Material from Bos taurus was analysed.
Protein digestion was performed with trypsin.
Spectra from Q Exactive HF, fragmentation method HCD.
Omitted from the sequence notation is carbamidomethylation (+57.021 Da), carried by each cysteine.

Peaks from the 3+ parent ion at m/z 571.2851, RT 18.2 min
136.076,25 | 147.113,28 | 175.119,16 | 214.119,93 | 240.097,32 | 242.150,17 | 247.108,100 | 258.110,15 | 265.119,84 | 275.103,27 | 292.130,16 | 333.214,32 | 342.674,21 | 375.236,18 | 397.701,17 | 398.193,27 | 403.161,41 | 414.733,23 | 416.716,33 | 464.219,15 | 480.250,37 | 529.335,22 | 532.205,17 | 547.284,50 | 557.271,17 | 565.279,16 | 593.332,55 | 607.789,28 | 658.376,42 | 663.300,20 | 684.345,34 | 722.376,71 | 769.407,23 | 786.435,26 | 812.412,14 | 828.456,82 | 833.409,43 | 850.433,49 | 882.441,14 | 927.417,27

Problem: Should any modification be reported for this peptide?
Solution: No.

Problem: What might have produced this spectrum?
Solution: QQLQTSVDQHGDSLR
Certainty: 0.99
Other candidates: none in contention

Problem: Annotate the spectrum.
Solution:
mz,ion
175.119,y1
240.097,b2-NH3
342.674,y6^2+
375.236,y3
397.701,y7-H2O^2+
398.193,y7-NH3^2+
464.219,y8^2+
480.250,b4-H2O
547.284,y5
557.271,y10^2+
565.279,prec-H2O^3+
607.789,y11^2+
663.300,y12-NH3^2+
684.345,y6
812.412,y7
882.441,b8-H2O
927.417,y8

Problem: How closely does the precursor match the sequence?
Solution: That is an error of +2.9 ppm, since the calculated m/z is 571.2835.

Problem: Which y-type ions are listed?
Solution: y1, y3, y5, y6, y7, y8, y10 and y11.

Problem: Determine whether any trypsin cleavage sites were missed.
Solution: None were missed.